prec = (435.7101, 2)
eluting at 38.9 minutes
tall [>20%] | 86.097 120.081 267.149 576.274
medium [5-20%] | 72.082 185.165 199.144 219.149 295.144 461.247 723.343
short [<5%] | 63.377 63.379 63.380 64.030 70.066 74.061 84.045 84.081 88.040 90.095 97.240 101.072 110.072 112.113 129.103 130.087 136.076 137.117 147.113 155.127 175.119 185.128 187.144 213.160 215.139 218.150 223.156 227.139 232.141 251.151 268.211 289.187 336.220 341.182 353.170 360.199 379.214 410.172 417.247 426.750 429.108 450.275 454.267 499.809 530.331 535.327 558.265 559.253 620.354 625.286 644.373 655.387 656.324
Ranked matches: {"FFDTQGR": "99%"}
PTMs: none | Elemental formula: C39H55N11O12 | Calculated monoisotopic mass: 869.4032 Da | Explained intensity: 60% | Cleavages seen: 6 of 6 | Precursor neutral mass: 869.406 Da | Order not shown by the fragments: none
Fragment ions: 74.061: T immonium, 84.045: Q-NH3 immonium, 88.040: D immonium, 101.072: Q immonium, 120.081: F immonium, 175.119: y1, 232.141: y2, 267.149: a2, 295.144: b2, 353.170: y6-H2O(2+), 360.199: y3, 410.172: b3, 461.247: y4, 558.265: y5-H2O, 559.253: y5-NH3, 576.274: y5, 723.343: y6

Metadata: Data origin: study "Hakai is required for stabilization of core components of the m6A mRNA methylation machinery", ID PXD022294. The sample is from Drosophila melanogaster. Digestion: trypsin. Which instrument and fragmentation? Q Exactive Plus and HCD.